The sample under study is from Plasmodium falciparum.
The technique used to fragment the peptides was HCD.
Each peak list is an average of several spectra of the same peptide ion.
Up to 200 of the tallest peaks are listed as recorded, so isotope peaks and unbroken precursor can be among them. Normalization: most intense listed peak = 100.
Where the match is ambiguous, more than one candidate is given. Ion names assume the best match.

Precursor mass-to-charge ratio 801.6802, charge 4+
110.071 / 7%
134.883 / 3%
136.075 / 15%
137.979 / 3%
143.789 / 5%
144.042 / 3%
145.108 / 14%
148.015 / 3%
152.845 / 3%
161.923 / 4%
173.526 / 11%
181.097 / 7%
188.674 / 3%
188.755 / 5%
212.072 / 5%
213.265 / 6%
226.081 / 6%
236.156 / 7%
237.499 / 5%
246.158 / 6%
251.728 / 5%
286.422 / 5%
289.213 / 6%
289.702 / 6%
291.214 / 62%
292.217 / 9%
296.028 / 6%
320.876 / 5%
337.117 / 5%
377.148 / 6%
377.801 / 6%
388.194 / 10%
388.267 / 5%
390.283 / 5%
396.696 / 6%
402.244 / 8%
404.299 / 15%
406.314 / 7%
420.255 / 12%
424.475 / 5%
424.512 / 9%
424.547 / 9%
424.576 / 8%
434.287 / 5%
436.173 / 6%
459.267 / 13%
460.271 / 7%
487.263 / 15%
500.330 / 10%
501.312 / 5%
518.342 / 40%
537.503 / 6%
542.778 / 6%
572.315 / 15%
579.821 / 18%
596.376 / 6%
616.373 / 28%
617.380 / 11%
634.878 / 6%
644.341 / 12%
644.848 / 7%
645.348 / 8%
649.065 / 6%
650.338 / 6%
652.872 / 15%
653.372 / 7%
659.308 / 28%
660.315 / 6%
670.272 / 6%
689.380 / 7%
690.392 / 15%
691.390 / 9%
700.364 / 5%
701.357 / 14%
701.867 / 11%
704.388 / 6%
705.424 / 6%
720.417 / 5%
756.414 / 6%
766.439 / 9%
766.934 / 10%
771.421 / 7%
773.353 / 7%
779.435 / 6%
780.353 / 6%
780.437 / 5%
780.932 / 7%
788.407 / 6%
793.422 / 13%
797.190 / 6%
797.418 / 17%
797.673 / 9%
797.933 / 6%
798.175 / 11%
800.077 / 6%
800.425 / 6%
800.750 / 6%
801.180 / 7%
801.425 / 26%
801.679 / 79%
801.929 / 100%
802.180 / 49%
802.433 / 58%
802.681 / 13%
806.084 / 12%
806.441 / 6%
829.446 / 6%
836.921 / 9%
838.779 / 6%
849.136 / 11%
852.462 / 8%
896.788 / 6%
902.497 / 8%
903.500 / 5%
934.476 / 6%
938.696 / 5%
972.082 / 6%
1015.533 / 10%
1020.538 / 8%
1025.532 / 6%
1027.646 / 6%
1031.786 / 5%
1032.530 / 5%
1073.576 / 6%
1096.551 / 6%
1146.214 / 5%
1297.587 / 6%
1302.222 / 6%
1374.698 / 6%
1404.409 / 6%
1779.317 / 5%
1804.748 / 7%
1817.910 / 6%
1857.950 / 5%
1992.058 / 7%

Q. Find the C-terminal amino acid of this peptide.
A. K, that is, lysine.

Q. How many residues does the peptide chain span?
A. The peptide has 24 residues.

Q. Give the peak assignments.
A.
| m/z | ion |
|---|---|
| 291.214 | y(1) +K(itraq4) |
| 404.299 | y(2) +I |
| 518.342 | y(3) +N |
| 690.392 | y(5) +GD |
| 652.872 | y(9)^2 |
| 766.439 | y(11)^2 +NI |
| 852.462 | y(13)^2 +GD |
| 849.136 | y(19)^3 |
| 388.194 | b(2) +(itraq4)-EN |
| 487.263 | b(3) +V |
| 659.308 | b(5) +GD |
| 773.353 | b(6) +N |
| 579.821 | b(8)^2 +IK(itraq4) |
| 644.341 | b(9)^2 +E |
| 701.357 | b(10)^2 +N |
| 836.921 | b(13)^2 +VGD |
| 838.779 | b(19)^3 |
| 500.330 | y(3)-H2O |
| 501.312 | y(3)-NH3 |
| 246.158 | a(1) |
| 459.267 | a(3) |
| 797.418 | precursor-NH3^4 |
| 801.679 | precursor^4 |
| 402.244 | int(K(itraq4)E) |
| 145.108 | intact tag |
| 292.217 | y(1)+i |
| 460.271 | a(3)+i |
| 644.848 | b(9)^2+i |
| 645.348 | b(9)^2+2i |
| 653.372 | y(9)^2+i |
| 660.315 | b(5)+i |
| 691.390 | y(5)+i |
| 701.867 | b(10)^2+i |
| 766.934 | y(11)^2+i |
| 797.673 | precursor-NH3^4+i |
| 797.933 | precursor-NH3^4+2i |
| 798.175 | precursor-NH3^4+3i |
| 801.929 | precursor^4+i |
| 802.180 | precursor^4+2i |
| 802.433 | precursor^4+3i |

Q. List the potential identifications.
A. (itraq4)-ENVGDNIK(itraq4)ENVGDNIK(itraq4)ENVGDNIK(itraq4)
Confidence: 0.99

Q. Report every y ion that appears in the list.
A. y1, y2, y3, y5, y9, y11, y13 and y19.

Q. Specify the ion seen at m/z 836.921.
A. m/z 836.921, ion b(13)^2, the first 13 residues (ENVGDNIKENVGD), charge 2+.

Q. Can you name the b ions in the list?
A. b2, b3, b5, b6, b8, b9, b10, b13 and b19.